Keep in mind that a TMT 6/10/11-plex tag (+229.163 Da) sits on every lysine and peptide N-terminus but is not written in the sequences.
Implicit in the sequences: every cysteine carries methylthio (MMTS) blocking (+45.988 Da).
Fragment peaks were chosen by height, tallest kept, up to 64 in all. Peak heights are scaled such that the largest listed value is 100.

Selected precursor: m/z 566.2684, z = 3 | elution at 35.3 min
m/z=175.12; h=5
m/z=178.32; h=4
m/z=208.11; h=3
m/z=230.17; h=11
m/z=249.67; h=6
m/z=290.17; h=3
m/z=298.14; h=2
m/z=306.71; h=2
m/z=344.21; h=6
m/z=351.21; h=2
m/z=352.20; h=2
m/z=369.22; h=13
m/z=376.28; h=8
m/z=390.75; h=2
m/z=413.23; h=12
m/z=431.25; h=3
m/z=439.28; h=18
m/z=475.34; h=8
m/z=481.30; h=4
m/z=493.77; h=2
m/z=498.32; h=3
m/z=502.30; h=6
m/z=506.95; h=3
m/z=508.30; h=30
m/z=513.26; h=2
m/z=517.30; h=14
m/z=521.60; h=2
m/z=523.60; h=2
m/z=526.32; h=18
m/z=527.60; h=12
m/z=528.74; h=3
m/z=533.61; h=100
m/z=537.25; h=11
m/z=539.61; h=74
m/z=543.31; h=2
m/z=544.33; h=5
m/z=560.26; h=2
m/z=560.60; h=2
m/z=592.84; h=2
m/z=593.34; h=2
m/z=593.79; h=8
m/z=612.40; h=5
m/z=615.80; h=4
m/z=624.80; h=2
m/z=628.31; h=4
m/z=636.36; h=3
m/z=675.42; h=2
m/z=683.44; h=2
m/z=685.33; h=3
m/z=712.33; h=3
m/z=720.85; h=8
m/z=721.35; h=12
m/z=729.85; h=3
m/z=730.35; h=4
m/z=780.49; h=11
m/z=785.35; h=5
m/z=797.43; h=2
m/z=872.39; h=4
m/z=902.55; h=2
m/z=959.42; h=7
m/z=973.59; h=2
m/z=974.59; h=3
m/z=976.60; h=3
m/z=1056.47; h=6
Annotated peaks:
y1 175.12
tag ion 230.17
b1 344.21
y3-H2O 351.21
y3-NH3 352.20
y3 369.22
b2-H3PO4 413.23
y4-NH3 508.30
b3-H3PO4 526.32
y9-NH3 2+ 528.74
precursor-H3PO4 3+ 533.61
y9 2+ 537.25
precursor-H2O 3+ 560.26
precursor-NH3 3+ 560.60
y10 2+ 593.79
b9-H3PO4 2+ 615.80
y11-H3PO4 2+ 628.31
y5-NH3 636.36
b4 721.35
y6-NH3 785.35
b6-H3PO4 797.43
y7-NH3 872.39
y8-NH3 959.42
y9-NH3 1056.47
Sequence: NS(+79.97)LPSSCQRPPR
Confidence in the match: 99%
Modified residues: phosphorylation on S2
Formula: C63[13C]4H115N21[15N]O23PS2
Error: +2.6 ppm
Bonds covered: 6 of 11
Protein match: Acetyl-CoA carboxylase 2 (Acacb, E9Q4Z2)
Location: 80-91
Protein's organism: Mus musculus

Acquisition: Sample source (organism): Mus musculus. Experimental condition: strain: C57BL/6J; material: quadriceps muscle; extract: TiO2 phosphopeptide enrichment (acetyl-lysine flow-through); sex: male; mixed groups: young, aged, aged + Corylin, pooled reference. Proteins were digested with trypsin. Tandem mass spectra were obtained on Orbitrap Fusion Lumos.